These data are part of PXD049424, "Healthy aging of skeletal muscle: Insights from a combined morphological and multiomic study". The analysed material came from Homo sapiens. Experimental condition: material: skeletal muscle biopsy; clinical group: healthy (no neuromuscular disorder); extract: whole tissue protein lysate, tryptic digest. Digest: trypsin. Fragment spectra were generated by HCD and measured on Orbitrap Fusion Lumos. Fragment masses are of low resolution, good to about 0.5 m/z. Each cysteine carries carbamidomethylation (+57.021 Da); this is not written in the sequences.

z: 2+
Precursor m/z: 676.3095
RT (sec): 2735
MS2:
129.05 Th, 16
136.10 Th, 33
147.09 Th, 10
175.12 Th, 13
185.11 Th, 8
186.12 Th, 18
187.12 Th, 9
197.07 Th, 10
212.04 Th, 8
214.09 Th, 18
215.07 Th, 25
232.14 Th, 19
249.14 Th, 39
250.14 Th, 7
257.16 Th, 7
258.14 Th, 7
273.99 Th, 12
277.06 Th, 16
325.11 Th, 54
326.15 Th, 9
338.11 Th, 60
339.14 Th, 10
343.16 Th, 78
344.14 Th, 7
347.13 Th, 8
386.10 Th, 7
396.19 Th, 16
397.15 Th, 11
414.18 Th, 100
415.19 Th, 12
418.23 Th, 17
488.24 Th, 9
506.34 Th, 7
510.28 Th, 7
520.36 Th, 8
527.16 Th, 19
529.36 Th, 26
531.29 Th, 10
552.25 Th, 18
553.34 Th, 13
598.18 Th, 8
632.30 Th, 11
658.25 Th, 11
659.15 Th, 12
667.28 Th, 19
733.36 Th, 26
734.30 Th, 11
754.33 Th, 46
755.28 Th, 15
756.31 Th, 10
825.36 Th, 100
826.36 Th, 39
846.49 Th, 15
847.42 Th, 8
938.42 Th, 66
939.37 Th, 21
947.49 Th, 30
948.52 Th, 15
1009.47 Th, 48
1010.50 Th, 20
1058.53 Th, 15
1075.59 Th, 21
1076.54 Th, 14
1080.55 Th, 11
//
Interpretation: (fo)-EGQALASDVDYR
ID confidence: likely, 70%
Measured neutral mass: 1350.604 Da
Assignments:
175.12	y1
338.11	y2
552.25	y4
754.33	y6
825.36	y7
938.42	y8
1009.47	y9
215.07	b2
343.16	b3
414.18	b4
527.16	b5
598.18	b6
197.07	b2-H2O
325.11	b3-H2O
396.19	b4-H2O
510.28	b5-NH3
386.10	a4
136.10	immonium Y
415.19	b4 isotope
755.28	y6 isotope
826.36	y7 isotope
939.37	y8 isotope
1010.50	y9 isotope